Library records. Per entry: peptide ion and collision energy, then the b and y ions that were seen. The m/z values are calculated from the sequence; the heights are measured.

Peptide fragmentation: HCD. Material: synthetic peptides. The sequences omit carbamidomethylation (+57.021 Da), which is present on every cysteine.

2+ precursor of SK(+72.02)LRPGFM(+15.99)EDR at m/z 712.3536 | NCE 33
175.119:100 = y1
288.155:36 = b2
290.146:45 = y2
401.239:10 = b3
557.341:26 = b4
867.367:17 = y7
1005.519:11 = b8
1134.561:7 = b9
1249.588:11 = b10

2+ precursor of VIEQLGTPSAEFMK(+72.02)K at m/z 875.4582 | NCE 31
147.113:51 = y1
213.160:68 = b2
342.202:22 = b3
347.229:27 = y2
470.261:50 = b4
478.269:16 = y3
505.255:9 = y8++
583.345:15 = b5
625.338:20 = y4
741.414:2 = b7
754.380:16 = y5
825.417:5 = y6
838.467:1 = b8
912.450:9 = y7
1009.502:100 = y8
1110.550:20 = y9
1125.579:2 = b11
1167.571:87 = y10
1272.647:1 = b12
1280.656:24 = y11
1537.757:2 = y13

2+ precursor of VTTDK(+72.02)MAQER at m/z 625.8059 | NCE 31
175.119:97 = y1
201.123:33 = b2
304.162:44 = y2
309.161:1 = b5++
417.198:25 = b4
417.711:9 = y6++
432.220:21 = y3
475.224:9 = y7++
503.257:100 = y4
525.748:13 = y8++
538.750:2 = b9++
576.272:15 = y9++
634.298:82 = y5
748.355:5 = b6
819.392:2 = b7
834.414:39 = y6
947.450:1 = b8
949.441:62 = y7
1050.488:82 = y8
1151.536:15 = y9

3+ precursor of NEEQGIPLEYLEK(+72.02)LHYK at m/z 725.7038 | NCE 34
147.113:94 = y1
244.093:100 = b2
310.176:27 = y2
447.235:65 = y3
671.299:26 = b6
752.906:80 = y11++
760.435:40 = y5
889.478:56 = y6
1002.562:46 = y7
1165.625:48 = y8
1294.668:64 = y9
1504.805:94 = y11

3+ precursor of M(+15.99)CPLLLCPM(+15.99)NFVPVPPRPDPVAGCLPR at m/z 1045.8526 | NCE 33
175.119:100 = y1
272.172:20 = y2
869.466:22 = y8
1081.546:35 = y10
1334.700:57 = y12

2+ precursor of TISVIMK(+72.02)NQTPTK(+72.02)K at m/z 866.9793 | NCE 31
147.113:19 = y1
215.139:54 = b2
302.171:42 = b3
347.229:17 = y2
401.239:28 = b4
448.277:14 = y3
514.324:7 = b5
544.801:9 = y8++
545.329:100 = y4
610.321:6 = y9++
643.345:5 = b11++
645.364:4 = b6
646.377:22 = y5
666.863:1 = y10++
774.436:9 = y6
816.455:1 = y13++
845.480:2 = b7
888.479:37 = y7
1087.582:1 = b9
1088.595:33 = y8
1188.629:1 = b10
1219.635:53 = y9
1332.719:25 = y10
1431.788:7 = y11
1518.820:10 = y12
1586.846:1 = b13

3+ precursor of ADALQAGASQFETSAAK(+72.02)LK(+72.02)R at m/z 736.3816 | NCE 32
175.119:81 = y1
187.071:24 = b2
244.663:2 = y3++
258.108:100 = b3
344.721:13 = y4++
371.193:35 = b4
375.235:50 = y2
380.240:12 = y5++
415.758:3 = y6++
488.319:62 = y3
499.251:34 = b5
509.798:10 = y8++
570.288:28 = b6
574.320:1 = y9++
627.310:10 = b7
647.854:2 = y10++
688.435:59 = y4
698.347:15 = b8
759.472:99 = y5
785.379:6 = b9
819.428:2 = y14++
830.509:66 = y6
854.947:1 = y15++
913.437:20 = b10
917.541:76 = y7
975.518:1 = y17++
1018.589:70 = y8
1060.506:7 = b11
1147.632:37 = y9
1189.548:4 = b12
1294.700:29 = y10
1422.759:5 = y11
1448.665:1 = b15
1509.791:3 = y12
1519.702:1 = b16
1580.828:1 = y13
1637.849:1 = y14

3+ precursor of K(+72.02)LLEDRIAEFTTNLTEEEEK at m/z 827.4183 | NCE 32
147.113:41 = y1
203.103:5 = y3++
276.155:34 = y2
314.207:77 = b2
405.198:20 = y3
414.235:5 = b6++
427.292:30 = b3
470.777:5 = b7++
506.295:8 = b8++
534.241:26 = y4
556.334:9 = b4
570.817:40 = b9++
597.280:1 = y10++
644.351:24 = b10++
663.283:27 = y5
694.875:19 = b11++
764.331:89 = y6
802.420:9 = b13++
858.962:3 = b14++
877.415:38 = y7
905.447:3 = y15++
940.546:7 = b7
962.960:19 = y16++
991.458:44 = y8
1011.583:6 = b8
1027.482:29 = y17++
1084.024:100 = y18++
1092.505:38 = y9
1140.566:7 = y19++
1140.626:67 = b9
1193.553:16 = y10
1287.694:9 = b10
1388.742:9 = b11
1469.664:3 = y12
1489.790:7 = b12

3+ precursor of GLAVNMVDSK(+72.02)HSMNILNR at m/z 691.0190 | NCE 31
145.085:1 = y2++
171.113:100 = b2
175.119:15 = y1
242.150:83 = b3
289.162:9 = y2
341.218:8 = b4
402.246:17 = y3
424.226:1 = y7++
455.261:1 = b5
492.756:14 = y8++
515.330:14 = y4
592.814:6 = y9++
629.373:18 = y5
636.330:25 = y10++
693.843:25 = y11++
743.378:33 = y12++
760.413:8 = y6
778.863:2 = b14++
800.397:1 = b8
808.898:23 = y13++
835.405:1 = b15++
847.445:35 = y7
865.919:53 = y14++
915.453:20 = y15++
950.972:20 = y16++
984.504:50 = y8
1184.620:4 = y9
1271.652:6 = y10
1311.636:1 = b12
1386.679:16 = y11
1442.677:1 = b13
1485.748:4 = y12
1730.831:1 = y14

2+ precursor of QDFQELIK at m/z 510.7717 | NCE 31
147.113:100 = y1
244.093:16 = b2
260.197:39 = y2
315.695:1 = y5++
373.281:28 = y3
389.229:12 = y6++
391.161:6 = b3
519.220:1 = b4
630.382:30 = y5
648.262:2 = b5
761.346:3 = b6
777.451:37 = y6
874.430:3 = b7
892.477:13 = y7

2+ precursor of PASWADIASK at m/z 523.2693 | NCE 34
147.113:37 = y1
169.097:95 = b2
234.145:50 = y2
256.129:40 = b3
267.150:3 = y5++
305.182:49 = y3
418.266:44 = y4
442.208:5 = b4
533.293:24 = y5
604.330:54 = y6
628.273:22 = b6
790.409:31 = y7
812.394:16 = b8
877.441:100 = y8
948.479:72 = y9

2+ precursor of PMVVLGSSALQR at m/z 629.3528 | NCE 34
175.119:100 = y1
229.101:34 = b2
303.178:4 = y2
328.169:26 = b3
427.237:9 = b4
661.363:4 = y6
718.384:33 = y7
831.468:31 = y8
930.537:27 = y9
1029.605:20 = y10
1083.587:12 = b11
1160.646:6 = y11